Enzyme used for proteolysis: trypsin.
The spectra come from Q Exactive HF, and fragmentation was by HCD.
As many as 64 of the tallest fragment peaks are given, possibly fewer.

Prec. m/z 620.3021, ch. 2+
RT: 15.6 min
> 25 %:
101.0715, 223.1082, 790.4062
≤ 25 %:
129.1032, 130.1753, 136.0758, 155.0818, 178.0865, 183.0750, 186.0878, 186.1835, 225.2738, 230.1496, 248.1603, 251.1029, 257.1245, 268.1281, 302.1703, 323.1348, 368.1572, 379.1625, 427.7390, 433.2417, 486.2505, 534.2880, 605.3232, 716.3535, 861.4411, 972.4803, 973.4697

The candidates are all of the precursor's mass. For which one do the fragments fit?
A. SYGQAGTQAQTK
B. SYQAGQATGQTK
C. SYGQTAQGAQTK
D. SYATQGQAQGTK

Option B. The b and y ion matches total 2 for A, 8 for B, 2 for C and 3 for D.

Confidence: 0.99
Identified fragments:
imm. Q 101.0715
y1-H2O 129.1032
imm. Y 136.0758
int(GQ) 186.0878
a2 223.1082
y2-H2O 230.1496
y2 248.1603
b2 251.1029
int(QAG) 257.1245
b3 379.1625
y4 433.2417
y10-H2O(2+) 486.2505
y5 534.2880
y6 605.3232
y7-NH3 716.3535
y8 790.4062
y9 861.4411
y10-NH3 972.4803